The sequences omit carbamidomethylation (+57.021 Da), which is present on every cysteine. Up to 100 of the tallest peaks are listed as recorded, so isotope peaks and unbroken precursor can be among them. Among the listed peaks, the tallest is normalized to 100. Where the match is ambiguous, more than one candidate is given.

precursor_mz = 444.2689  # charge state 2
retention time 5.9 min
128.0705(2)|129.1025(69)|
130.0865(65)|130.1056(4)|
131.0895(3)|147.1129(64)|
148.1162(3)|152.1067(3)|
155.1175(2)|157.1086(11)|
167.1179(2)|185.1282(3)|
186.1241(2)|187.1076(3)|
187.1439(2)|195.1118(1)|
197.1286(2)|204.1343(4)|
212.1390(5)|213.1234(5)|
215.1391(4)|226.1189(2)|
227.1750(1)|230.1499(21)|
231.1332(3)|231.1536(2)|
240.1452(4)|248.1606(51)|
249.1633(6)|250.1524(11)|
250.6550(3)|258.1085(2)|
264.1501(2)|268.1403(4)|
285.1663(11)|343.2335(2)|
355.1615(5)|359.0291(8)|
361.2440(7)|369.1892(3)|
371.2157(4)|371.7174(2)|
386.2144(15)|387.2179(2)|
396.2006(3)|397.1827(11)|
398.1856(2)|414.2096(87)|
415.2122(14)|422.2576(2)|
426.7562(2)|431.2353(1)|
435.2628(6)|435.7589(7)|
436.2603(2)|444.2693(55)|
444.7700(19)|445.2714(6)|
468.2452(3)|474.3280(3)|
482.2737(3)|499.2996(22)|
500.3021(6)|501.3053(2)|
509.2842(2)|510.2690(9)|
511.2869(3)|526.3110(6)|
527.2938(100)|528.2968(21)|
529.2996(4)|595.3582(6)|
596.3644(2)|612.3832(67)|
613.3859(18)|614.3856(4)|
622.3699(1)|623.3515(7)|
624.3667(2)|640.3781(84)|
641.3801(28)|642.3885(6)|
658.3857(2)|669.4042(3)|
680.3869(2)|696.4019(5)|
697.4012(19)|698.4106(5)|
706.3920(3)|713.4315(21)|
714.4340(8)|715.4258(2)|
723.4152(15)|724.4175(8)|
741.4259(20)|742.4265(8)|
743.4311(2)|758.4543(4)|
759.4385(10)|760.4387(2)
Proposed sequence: RQELLTK
Posterior probability: 0.99
Formula: C38H70N12O12
Monoisotopic mass: 886.5236 Da
Precursor mass error: -0.4 ppm
Backbone bonds with an ion: 5 of 6
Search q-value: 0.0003
Order not fixed by the main ion series: R1-Q2
Fragment ions:
* 129.1025 = y1-H2O
* 130.0865 = y1-NH3
* 130.1056 = y1-H2O M+1
* 131.0895 = y1-NH3 M+1
* 147.1129 = y1
* 148.1162 = y1 M+1
* 187.1439 = int(LT-CO)
* 197.1286 = int(LT-H2O)
* 215.1391 = int(LT)
* 227.1750 = int(LL)
* 230.1499 = y2-H2O
* 231.1332 = y2-NH3
* 231.1536 = y2-H2O M+1
* 248.1606 = y2
* 249.1633 = y2 M+1
* 258.1085 = int(QE)
* 264.1501 = b4++
* 268.1403 = b2-NH3
* 285.1663 = b2
* 343.2335 = y3-H2O
* 361.2440 = y3
* 371.2157 = b6++
* 371.7174 = b6++ M+1
* 386.2144 = a3
* 387.2179 = a3 M+1
* 396.2006 = b3-H2O
* 397.1827 = b3-NH3
* 398.1856 = b3-NH3 M+1
* 414.2096 = b3
* 415.2122 = b3 M+1
* 435.2628 = p-H2O++
* 435.7589 = p-NH3++
* 436.2603 = p-NH3++ M+1
* 444.2693 = p++
* 444.7700 = p++ M+1
* 445.2714 = p++ M+2
* 474.3280 = y4
* 499.2996 = a4
* 500.3021 = a4 M+1
* 501.3053 = a4 M+2
* 509.2842 = b4-H2O
* 510.2690 = b4-NH3
* 527.2938 = b4
* 528.2968 = b4 M+1
* 529.2996 = b4 M+2
* 612.3832 = a5
* 613.3859 = a5 M+1
* 614.3856 = a5 M+2
* 622.3699 = b5-H2O
* 623.3515 = b5-NH3
* 640.3781 = b5
* 641.3801 = b5 M+1
* 642.3885 = b5 M+2
* 713.4315 = a6
* 714.4340 = a6 M+1
* 723.4152 = b6-H2O
* 724.4175 = b6-H2O M+1
* 741.4259 = b6
* 742.4265 = b6 M+1
* 743.4311 = b6 M+2

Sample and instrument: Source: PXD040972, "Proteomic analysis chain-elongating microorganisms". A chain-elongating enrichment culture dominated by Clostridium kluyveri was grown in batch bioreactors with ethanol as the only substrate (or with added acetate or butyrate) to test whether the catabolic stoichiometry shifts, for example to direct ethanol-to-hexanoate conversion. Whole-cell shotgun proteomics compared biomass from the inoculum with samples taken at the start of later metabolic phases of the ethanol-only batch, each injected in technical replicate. The sample: organism: Clostridium kluyveri-dominated enrichment culture; material: cell pellet; medium: mineral medium. Protease for the digest: trypsin. Instrument = Q Exactive; fragmentation = HCD.